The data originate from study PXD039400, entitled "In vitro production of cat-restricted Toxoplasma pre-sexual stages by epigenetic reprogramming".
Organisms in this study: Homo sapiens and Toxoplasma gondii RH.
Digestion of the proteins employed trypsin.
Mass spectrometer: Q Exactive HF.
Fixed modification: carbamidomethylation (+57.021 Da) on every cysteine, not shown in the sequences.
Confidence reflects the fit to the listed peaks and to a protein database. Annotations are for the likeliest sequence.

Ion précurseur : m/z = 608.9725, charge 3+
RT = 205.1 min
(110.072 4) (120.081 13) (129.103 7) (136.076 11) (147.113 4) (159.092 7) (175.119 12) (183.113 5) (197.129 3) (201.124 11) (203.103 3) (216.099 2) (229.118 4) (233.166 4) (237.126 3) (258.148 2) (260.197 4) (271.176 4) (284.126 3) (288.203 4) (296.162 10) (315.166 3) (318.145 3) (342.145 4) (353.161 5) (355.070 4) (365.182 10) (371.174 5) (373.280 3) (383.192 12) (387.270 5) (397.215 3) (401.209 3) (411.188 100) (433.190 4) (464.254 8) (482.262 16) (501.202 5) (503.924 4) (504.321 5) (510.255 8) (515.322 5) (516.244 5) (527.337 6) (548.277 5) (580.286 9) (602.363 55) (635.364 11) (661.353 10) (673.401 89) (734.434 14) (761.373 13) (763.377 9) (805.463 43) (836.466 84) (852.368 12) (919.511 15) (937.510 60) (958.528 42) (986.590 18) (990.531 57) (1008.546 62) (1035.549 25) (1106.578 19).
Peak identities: 175.119 y1; 288.203 y2; 387.270 y3; 602.363 y5; 673.401 y6; 836.466 y7; 937.510 y8; 1008.546 y9; 229.118 b2; 271.176 y2-NH3; 919.511 y8-H2O; 990.531 y9-H2O; 342.145 b3-H2O; 201.124 a2; 216.099 int SQ; 315.166 int SQV; 353.161 int PSW-H2O; 371.174 int PSW; 136.076 Imm-Y; 159.092 Imm-W
Best hit: EVMSPSWATYASQVIR (confident, 99%)
Matched intensity: 50%
Cleavages seen: 9 of 15
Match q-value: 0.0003
Organism: Toxoplasma gondii
Measured neutral mass: 1823.896 Da
Order not shown by the fragments: E1-V2, M3-W7, S12-Q13